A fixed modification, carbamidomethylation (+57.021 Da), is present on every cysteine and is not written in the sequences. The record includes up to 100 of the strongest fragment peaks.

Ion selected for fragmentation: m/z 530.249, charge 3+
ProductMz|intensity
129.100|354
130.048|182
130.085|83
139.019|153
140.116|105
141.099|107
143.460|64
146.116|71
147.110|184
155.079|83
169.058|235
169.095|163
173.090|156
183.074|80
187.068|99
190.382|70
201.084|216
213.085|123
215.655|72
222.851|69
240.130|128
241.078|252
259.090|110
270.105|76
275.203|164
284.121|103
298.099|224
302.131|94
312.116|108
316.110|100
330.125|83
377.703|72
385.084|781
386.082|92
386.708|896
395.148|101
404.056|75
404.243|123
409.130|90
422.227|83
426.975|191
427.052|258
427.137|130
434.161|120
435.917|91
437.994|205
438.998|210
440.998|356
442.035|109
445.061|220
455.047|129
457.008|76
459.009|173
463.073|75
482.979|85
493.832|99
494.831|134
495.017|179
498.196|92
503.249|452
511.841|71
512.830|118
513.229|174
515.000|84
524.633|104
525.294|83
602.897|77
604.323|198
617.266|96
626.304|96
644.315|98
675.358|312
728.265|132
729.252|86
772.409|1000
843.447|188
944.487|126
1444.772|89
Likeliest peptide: EGEEAETAPAAEEKK
Certainty: 0.99
Other candidates: none in contention
Cleavages seen: 10 of 14
What each peak is: y7 at 772.409, y7++ at 386.708, y1-H2O at 129.100, y6 at 675.358, b2-H2O at 169.058, b3-H2O at 298.099, y5 at 604.323, y8 at 843.447, y1 at 147.110, y2 at 275.203, b7-H2O at 728.265, b4-H2O at 427.137, internal APA at 240.130, y9 at 944.487, y3 at 404.243, internal EEA-H2O at 312.116, internal AET-H2O at 284.121, b3 at 316.110, b2 at 187.068, internal PAAEEK at 626.304, internal AET at 302.131, y8++ at 422.227, internal EEA at 330.125, y1-NH3 at 130.085, y7-H2O++ at 377.703

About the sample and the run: Recorded for this sample: organism: Nicotiana benthamiana. Protease for the digest: trypsin. Setup: Orbitrap Exploris 480, HCD.